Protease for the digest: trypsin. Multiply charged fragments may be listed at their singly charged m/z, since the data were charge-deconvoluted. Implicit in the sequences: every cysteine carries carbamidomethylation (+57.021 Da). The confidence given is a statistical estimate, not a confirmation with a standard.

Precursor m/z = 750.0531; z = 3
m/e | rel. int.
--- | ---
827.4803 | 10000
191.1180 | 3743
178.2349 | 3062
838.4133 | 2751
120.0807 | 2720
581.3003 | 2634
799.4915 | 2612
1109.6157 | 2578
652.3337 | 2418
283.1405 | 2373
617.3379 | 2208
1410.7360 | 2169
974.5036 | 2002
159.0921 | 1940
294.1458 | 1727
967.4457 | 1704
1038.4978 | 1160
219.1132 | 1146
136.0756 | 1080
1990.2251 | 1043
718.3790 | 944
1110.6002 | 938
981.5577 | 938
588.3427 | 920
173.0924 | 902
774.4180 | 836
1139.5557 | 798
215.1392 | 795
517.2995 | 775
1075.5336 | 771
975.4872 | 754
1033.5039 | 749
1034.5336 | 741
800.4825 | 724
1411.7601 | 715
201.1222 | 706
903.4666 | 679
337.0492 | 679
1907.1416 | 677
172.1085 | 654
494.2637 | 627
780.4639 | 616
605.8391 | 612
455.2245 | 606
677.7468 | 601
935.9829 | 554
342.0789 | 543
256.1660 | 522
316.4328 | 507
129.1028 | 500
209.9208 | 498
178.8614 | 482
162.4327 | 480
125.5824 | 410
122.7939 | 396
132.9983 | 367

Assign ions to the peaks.
294.15 y2 +M[Oxidation]K; 494.26 y4 +SL; 581.30 y5 +S; 652.33 y6 +A; 838.41 y7 +W; 967.45 y8 +E; 1038.50 y9 +A; 1139.56 y10 +T; 219.11 b2 +AF; 617.34 b5 +ELR; 827.48 b7 +PL; 981.56 b9 +PG; 1109.62 b10 +Q; 605.84 b11 2+ +T; 1410.74 b13 +AE; 129.10 y1-H2O; 517.30 y5-CH4SO; 774.42 y7-CH4SO; 191.12 a2; 173.09 int. TA; 201.12 int. SL; 283.14 int. PGQ; 455.22 int. PGQTA; 120.08 F immonium; 159.09 W immonium

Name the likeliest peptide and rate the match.
AFELRPLPGQTAEWASSLM[Oxidation]K
Estimated confidence: 99%

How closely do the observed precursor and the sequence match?
The m/z should be 750.0525 in theory, so the error is +0.7 ppm.

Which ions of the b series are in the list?
b2, b5, b7, b9, b10, b11 and b13.